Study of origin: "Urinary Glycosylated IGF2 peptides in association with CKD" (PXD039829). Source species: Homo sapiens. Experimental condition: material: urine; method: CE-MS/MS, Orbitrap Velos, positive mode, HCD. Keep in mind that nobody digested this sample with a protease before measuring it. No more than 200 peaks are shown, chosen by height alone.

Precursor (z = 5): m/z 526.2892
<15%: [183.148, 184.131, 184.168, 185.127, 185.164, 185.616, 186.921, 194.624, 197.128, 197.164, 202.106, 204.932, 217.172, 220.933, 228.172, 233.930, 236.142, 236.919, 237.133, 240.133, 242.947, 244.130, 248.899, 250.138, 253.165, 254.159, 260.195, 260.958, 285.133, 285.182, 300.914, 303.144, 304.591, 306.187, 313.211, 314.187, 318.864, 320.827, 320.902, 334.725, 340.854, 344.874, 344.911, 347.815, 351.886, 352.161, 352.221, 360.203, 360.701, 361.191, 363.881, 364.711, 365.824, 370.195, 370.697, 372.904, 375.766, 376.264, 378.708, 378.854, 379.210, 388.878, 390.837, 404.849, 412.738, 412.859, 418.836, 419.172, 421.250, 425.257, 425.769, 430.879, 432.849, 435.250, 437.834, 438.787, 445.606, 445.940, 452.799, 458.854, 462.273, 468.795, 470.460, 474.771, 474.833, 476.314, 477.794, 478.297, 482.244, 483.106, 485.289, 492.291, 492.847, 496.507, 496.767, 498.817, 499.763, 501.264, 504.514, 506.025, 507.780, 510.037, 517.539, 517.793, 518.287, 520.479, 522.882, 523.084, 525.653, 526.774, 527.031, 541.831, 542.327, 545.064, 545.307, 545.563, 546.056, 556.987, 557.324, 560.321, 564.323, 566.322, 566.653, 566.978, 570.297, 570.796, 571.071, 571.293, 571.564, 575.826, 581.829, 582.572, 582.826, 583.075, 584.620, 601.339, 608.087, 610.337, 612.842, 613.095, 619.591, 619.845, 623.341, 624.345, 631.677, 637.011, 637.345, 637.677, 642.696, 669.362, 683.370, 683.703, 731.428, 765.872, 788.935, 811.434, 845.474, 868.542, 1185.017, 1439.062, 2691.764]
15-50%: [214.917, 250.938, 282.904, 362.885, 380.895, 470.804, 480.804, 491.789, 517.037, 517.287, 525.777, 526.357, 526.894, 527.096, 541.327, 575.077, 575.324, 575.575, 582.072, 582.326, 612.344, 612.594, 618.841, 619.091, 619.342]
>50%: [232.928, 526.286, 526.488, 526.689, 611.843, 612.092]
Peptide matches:
1) RRGEKELLVPRSSTSPDRIFFH (90%)
PTMs: none; Molecular formula: C116H187N37O33; Calculated monoisotopic mass: 2626.4092 Da; Error: +0.2 ppm; Explained intensity: 25%; Cleavages seen: 12 of 21; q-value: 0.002; Species: Homo sapiens; Precursor neutral mass: 2626.410 Da
Matched peaks: 526.488 p⁵⁺ 13C, 526.689 p⁵⁺ 13C2, 526.286 p⁵⁺, 526.894 p⁵⁺ 13C3, 541.327 b9²⁺, 491.789 b8²⁺, 360.203 y5²⁺, 637.011 b17³⁺, 637.677 b17³⁺ 13C2, 637.345 b17³⁺ 13C, 522.882 p-NH3⁵⁺, 523.084 p-NH3⁵⁺ 13C, 492.291 b8²⁺ 13C, 360.701 y5²⁺ 13C, 378.708 b6²⁺, 370.195 b6-NH3²⁺, 250.138 b4²⁺, 566.653 b15³⁺ 13C, 445.606 b11³⁺, 541.831 b9²⁺ 13C, 314.187 b5²⁺, 566.322 b15³⁺, 303.144 y2, 610.337 b5-NH3, 435.250 b7²⁺, 482.244 b4-NH3, 379.210 b6²⁺ 13C, 185.616 b3²⁺, 445.940 b11³⁺ 13C, 370.697 b6-NH3²⁺ 13C, 285.133 y2-H2O, 313.211 b2